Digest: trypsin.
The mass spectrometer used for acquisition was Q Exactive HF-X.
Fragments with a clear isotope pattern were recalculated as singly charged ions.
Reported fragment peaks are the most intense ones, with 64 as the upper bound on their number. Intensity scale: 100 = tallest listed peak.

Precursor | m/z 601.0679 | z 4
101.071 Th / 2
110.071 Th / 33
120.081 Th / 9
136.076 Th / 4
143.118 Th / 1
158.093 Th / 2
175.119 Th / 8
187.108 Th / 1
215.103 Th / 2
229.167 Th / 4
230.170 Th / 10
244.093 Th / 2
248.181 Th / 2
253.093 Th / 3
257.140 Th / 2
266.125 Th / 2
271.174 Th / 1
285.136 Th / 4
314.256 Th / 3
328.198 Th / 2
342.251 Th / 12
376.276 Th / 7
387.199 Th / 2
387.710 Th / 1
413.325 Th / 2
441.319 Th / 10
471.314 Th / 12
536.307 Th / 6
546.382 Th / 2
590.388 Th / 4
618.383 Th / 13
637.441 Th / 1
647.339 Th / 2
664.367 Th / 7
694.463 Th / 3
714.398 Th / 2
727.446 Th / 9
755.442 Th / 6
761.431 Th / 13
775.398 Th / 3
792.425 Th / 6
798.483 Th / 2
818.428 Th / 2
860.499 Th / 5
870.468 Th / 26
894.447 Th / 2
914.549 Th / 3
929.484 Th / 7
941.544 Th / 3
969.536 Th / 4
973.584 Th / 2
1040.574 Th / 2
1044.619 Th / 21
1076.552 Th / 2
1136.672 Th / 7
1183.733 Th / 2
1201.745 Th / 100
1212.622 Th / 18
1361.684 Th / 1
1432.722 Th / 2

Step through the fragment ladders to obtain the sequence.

Taking the precursor at m/z 601.0679 with its charge of 4+, we get a neutral mass of 2400.242 Da.

Reading the y ions from the C-terminus, with water plus a proton (19.018) as the start:
y1 376.276: +357.258 = K(+229.16)
y2 536.307: +160.031 = C(+57.02)
y3 664.367: +128.060 = Q
y4 792.425: +128.058 = Q
y5 929.484: +137.059 = H
y6 1076.552: +147.068 = F
y? 1361.684: +285.132 = maybe E + R, or V + W; order not shown
y? 1432.722: +71.038 = A
How far from the last y ion to MH+? 968.53 = an open gap

The b ions, taken from the N-terminus, build up from a proton (1.007):
b2 471.314: +470.307 = maybe L/I + Q, after taking off the terminal +229.16; order not shown
b3 618.383: +147.069 = F
b4 755.442: +137.059 = H
b5 870.468: +115.026 = D
b6 969.536: +99.068 = V
b7 1040.574: +71.038 = A
b9 1212.622: +172.048 = maybe D + G; order not shown

b 1212.622 plus y 1076.552 differs from the neutral mass plus two protons by 113.08 = L/I

The steps fix [470.307]FHDVA[172.048]LFHQQC[Carbamidomethyl]K[TMT6plex], where a mass stands for residues that they leave open. L = Leu or Ile.

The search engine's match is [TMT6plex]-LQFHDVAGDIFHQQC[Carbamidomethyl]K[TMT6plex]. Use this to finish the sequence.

470.307 = [TMT6plex]-LQ (calculated 470.306)
172.048 = GD (calculated 172.048)
Peptide mass: 2400.241 Da (calculated).

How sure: 0.99
Annotated peaks:
101.071: Imm-Q
110.071: Imm-H
120.081: Imm-F
230.170: intact tag
244.093: AGD internal
376.276: y1
471.314: b2
536.307: y2
590.388: a3
618.383: b3
647.339: y3-NH3
664.367: y3
727.446: a4
755.442: b4
775.398: y4-NH3
792.425: y4
870.468: b5
929.484: y5
941.544: a6
969.536: b6
1040.574: b7
1076.552: y6
1212.622: b9
1361.684: y9
1432.722: y10